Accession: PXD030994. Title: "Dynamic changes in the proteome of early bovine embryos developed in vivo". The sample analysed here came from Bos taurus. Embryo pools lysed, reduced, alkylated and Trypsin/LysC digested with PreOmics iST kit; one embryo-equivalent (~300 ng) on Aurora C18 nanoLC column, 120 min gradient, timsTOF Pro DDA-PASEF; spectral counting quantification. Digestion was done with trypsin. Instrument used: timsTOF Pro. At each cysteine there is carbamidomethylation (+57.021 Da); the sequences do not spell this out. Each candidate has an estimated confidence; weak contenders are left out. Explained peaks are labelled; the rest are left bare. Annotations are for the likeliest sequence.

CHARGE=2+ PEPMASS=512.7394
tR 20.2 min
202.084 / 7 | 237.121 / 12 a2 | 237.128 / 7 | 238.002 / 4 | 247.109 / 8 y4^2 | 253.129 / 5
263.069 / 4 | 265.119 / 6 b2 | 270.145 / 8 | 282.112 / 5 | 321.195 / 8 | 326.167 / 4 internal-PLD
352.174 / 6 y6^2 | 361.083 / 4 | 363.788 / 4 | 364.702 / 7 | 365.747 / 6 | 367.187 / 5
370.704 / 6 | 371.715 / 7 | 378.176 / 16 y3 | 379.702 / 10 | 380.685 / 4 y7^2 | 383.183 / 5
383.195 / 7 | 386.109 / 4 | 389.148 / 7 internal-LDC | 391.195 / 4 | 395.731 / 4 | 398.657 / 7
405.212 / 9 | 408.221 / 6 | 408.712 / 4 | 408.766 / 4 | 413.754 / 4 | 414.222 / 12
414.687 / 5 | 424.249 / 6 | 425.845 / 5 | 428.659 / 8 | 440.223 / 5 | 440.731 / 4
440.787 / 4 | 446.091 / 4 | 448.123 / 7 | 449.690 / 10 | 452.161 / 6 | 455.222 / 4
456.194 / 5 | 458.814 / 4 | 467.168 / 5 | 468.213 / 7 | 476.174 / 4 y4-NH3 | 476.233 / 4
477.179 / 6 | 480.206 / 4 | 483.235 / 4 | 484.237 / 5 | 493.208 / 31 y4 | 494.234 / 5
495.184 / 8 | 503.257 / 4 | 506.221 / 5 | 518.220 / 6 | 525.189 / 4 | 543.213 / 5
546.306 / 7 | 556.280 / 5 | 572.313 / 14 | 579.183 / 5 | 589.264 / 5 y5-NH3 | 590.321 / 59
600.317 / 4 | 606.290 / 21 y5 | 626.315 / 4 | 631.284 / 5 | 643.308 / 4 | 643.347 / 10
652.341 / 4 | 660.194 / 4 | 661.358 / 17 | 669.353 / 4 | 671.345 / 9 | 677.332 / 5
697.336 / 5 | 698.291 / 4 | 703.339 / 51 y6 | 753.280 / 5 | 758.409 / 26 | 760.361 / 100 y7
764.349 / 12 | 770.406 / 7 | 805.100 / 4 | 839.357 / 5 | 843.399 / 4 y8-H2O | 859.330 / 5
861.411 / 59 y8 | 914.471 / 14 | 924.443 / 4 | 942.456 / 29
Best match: YTGPLDCAK 99%
Formula: C44H69N11O15S; Calculated monoisotopic mass: 1023.4695 Da; Precursor mass error: -5.2 ppm; Cleavages seen: 6 of 8